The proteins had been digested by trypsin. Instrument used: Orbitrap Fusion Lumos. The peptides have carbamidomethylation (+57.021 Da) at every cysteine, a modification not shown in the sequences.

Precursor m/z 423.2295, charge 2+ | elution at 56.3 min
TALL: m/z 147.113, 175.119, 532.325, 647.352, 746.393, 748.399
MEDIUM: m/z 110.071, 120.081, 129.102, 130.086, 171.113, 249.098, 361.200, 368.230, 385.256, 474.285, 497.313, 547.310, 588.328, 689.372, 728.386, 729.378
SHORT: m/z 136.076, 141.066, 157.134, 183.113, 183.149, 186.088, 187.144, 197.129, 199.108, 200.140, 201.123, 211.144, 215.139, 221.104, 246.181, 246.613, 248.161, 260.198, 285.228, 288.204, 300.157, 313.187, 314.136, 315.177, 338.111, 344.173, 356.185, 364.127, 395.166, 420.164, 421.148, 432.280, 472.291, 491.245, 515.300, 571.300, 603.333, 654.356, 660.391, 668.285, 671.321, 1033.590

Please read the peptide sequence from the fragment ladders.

The 2+ precursor ion, m/z 423.2295, has neutral mass 844.444 Da.

y ladder, read from the C-terminal end, beginning with water plus a proton (19.018):
y1 175.119: +156.101 = R
y2 288.204: +113.085 = L/I
y3 385.256: +97.052 = P
y4 532.325: +147.069 = F
y5 647.352: +115.027 = D
y6 748.399: +101.047 = T
Step from the final y ion to the whole peptide (MH+): 97.05 = P

b series, N-terminal residue first, counted from a proton (1.007):
b2 199.108: +198.101 = a gap that may be P + T (this step gives no order)
b3 314.136: +115.028 = D

The matched peptide is PTDFPLR, calculated mass 844.444 Da. Caveat: nothing in these steps tells L from I.

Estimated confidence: 99%
Fragment annotation:
mz,ion
120.08,Imm-F
171.11,a2
175.12,y1
199.11,b2
288.20,y2
314.14,b3
315.18,y5-18^2
368.23,y3-17
385.26,y3
515.30,y4-17
532.33,y4
647.35,y5
748.40,y6